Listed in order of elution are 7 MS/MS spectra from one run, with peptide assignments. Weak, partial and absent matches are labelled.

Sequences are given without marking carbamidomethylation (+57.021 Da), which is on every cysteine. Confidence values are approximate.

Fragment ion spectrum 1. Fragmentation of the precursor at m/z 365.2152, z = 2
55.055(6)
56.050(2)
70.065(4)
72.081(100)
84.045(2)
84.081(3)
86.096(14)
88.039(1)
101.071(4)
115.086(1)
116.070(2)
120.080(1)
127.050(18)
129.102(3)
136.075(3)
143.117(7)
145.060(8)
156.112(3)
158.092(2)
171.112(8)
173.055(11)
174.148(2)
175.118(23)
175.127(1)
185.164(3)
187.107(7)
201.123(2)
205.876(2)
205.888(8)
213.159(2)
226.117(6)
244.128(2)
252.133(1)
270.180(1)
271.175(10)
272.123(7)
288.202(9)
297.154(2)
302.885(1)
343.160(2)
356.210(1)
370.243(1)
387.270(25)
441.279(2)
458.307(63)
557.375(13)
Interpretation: GDVAVIR (99%)
Monoisotopic mass: 728.4181 Da | Order taken from the database: G1-D2
Peak annotations:
72.081: V immonium
458.307: y4
387.270: y3
175.118: y1
86.096: L/I immonium
557.375: y5
173.055: b2
271.175: y2-NH3
288.202: y2
171.112: int. VA
145.060: a2
272.123: b3
143.117: int. VA-CO
185.164: int. VI-CO
213.159: int. VI
244.128: a3
158.092: y1-NH3
343.160: b4
441.279: y4-NH3
88.039: D immonium
270.180: int. VAV
356.210: precursor-H2O²⁺
370.243: y3-NH3

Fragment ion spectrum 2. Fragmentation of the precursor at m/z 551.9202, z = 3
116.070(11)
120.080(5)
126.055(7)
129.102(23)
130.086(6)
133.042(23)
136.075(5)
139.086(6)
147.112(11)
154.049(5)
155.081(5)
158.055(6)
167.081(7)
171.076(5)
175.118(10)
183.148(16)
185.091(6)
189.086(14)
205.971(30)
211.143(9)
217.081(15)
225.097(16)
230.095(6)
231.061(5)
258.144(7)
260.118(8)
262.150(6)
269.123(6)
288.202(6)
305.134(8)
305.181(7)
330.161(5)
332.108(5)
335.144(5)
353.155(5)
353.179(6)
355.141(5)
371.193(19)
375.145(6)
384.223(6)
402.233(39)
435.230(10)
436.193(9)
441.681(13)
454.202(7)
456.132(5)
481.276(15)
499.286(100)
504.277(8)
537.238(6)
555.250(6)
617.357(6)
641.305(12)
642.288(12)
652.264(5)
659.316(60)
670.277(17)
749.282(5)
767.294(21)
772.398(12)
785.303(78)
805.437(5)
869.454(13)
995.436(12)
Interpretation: HSQTTDDPLCPPGTK (99%)
Monoisotopic mass: 1652.7464 Da | Order taken from the database: H1-S2, G13-T14
Peak annotations:
499.286: y5
785.303: b7
659.316: y6
402.233: y4
133.042: C(cam) immonium
129.102: y1-H2O
767.294: b7-H2O
670.277: b6
225.097: b2
183.148: int. PL-CO
217.081: int. TD
481.276: y5-H2O
189.086: int. TD-CO
869.454: y8
441.681: b8²⁺
772.398: y7
642.288: y6-NH3
995.436: b9
641.305: y6-H2O
147.112: y1
116.070: y2-NH3²⁺
435.230: y8²⁺
436.193: b4-H2O
211.143: int. PL
305.181: y3
454.202: b4
384.223: y4-H2O
269.123: b5-H2O²⁺
537.238: b5-H2O
353.179: int. PPGT
130.086: y1-NH3
555.250: b5
155.081: int. PG
353.155: b3
231.061: int. DD
355.141: int. CPP
335.144: b3-H2O
330.161: y6²⁺
332.108: int. TDD
652.264: b6-H2O

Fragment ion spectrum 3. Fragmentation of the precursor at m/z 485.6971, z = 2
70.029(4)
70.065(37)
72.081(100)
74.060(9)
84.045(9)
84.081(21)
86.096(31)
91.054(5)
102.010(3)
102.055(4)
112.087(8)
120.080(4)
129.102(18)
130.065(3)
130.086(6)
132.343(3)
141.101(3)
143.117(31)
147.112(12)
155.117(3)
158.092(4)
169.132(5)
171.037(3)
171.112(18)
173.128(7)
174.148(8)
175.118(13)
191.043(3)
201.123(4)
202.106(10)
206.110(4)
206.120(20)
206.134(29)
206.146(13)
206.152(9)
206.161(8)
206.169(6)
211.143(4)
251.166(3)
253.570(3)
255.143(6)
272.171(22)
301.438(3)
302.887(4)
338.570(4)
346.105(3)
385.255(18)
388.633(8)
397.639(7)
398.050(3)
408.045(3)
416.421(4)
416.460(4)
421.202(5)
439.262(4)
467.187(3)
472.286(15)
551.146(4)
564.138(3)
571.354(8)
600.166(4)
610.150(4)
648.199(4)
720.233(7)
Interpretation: unidentified

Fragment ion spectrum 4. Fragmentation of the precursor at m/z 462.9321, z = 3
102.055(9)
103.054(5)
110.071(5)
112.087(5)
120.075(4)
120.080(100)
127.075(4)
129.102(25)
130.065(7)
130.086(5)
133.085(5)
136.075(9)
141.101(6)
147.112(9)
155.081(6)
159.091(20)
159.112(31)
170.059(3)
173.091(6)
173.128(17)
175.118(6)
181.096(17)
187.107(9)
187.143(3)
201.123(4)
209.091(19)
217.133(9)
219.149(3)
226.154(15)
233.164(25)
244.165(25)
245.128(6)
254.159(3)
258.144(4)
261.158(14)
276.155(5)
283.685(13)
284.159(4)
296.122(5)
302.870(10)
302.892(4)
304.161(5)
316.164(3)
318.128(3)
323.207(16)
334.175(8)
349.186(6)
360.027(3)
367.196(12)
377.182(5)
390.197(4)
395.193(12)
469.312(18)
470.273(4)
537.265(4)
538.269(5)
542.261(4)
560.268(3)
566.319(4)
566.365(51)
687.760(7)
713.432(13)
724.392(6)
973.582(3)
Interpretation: no reliable match

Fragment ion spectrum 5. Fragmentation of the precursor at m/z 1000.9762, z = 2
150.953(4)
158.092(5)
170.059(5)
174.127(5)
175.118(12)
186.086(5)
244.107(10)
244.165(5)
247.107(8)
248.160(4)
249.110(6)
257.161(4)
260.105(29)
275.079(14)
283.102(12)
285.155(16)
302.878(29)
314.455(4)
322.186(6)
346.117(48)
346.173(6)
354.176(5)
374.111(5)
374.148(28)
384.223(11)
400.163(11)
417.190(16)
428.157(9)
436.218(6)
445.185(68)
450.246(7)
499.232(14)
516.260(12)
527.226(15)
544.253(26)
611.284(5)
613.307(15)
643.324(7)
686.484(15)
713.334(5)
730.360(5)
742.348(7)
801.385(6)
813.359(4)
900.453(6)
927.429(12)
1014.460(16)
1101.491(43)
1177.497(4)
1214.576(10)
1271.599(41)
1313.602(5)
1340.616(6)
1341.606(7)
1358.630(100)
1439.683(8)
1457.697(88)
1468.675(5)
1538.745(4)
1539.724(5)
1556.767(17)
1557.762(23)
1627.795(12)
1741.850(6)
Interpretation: VCNAVVSGLSSGQEYQFR (99%)
Monoisotopic mass: 1999.9422 Da | Order taken from the database: V1-C2, G12-Q13
Peak annotations:
1358.630: y12
1457.697: y13
445.185: b4
346.117: int. CNA
1101.491: y9
1271.599: y11
260.105: b2
374.148: b3
544.253: b5
1557.762: y14 isotope
1556.767: y14
285.155: int. NAV
1014.460: y8
417.190: a4
613.307: y4
527.226: b5-NH3
275.079: int. CN
175.118: y1
1627.795: y15
927.429: y7
516.260: a5
384.223: int. NAVV
1214.576: y10
428.157: b4-NH3
1439.683: y13-H2O
450.246: y3
1341.606: y12-NH3
742.348: y5
643.324: b6
1741.850: y16
1340.616: y12-H2O
900.453: b9
322.186: y2
186.086: int. NA
158.092: y1-NH3
1538.745: y14-H2O

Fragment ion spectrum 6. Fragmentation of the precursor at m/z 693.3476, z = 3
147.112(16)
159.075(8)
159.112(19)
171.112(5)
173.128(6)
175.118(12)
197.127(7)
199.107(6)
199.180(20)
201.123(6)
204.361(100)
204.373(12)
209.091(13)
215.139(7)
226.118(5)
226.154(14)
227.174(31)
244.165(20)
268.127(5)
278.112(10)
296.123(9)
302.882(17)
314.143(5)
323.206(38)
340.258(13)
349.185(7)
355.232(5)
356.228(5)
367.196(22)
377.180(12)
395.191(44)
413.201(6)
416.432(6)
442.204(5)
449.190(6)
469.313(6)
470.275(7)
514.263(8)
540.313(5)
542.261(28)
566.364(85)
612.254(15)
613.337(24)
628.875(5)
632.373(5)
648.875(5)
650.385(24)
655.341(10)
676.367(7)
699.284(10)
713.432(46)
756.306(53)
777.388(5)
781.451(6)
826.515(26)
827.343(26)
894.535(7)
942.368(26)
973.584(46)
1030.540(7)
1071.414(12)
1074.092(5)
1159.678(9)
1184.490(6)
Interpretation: ILIIQNAQLEDAGSYNCR (99%)
Monoisotopic mass: 2077.0262 Da | Order taken from the database: I4-Q8, N16-C17
Peak annotations:
756.306: y6
227.174: b2
827.343: y7
942.368: y8
199.180: a2
612.254: y4
340.258: b3
1071.414: y9
175.118: y1
699.284: y5
894.535: b8
1184.490: y10
449.190: y3
355.232: int. IIQ
314.143: int. QNA
442.204: int. QNAQ

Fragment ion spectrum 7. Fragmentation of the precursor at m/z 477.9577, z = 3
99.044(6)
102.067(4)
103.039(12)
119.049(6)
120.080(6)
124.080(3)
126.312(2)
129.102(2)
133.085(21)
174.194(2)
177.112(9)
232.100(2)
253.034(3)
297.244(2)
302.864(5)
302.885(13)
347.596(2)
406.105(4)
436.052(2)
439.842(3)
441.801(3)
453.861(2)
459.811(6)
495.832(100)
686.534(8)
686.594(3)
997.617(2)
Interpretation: unassigned

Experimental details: The sample was obtained from Mus musculus. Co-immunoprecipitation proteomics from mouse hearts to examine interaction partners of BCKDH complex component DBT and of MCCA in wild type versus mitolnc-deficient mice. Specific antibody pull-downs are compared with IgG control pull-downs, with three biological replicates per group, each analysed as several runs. Heart lysates in RIPA buffer immunoprecipitated with anti-DBT, anti-MCCA or IgG on protein G beads; tryptic peptides analysed label-free by nanoLC C18 on Q Exactive HF, positive ESI, data-dependent acquisition. Sample details: genotype: wild type; treatment: anti-DBT antibody pull-down. enzyme=trypsin. Fragmentation | HCD.